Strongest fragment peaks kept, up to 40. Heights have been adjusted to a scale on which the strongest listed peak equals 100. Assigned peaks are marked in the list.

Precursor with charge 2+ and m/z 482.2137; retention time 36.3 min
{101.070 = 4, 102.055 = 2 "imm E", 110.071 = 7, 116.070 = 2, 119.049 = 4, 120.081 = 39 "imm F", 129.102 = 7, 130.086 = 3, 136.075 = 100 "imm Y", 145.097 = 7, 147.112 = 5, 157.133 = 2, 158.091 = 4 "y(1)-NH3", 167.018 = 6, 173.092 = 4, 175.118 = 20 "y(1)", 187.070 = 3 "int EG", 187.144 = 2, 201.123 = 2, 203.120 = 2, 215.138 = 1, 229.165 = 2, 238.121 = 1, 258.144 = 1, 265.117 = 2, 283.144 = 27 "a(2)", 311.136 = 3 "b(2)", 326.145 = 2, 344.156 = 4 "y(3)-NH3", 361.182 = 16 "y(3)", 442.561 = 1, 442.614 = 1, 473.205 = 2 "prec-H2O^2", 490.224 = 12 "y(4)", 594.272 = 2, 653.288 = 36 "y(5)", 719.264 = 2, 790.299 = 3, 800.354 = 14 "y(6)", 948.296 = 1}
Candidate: YFYEGER (99%)
PTMs: none; Elemental formula: C45H58N10O14; Monoisotopic mass: 962.4134 Da; Mass error: -0.6 ppm; Share of listed intensity explained: 78%; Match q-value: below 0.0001; Source protein: Guanine deaminase (HMPREF9195_01258, A0AA87TF22)

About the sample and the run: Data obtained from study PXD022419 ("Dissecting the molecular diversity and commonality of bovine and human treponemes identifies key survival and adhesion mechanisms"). Peptides were produced with trypsin as the protease. These spectra were measured on Q Exactive.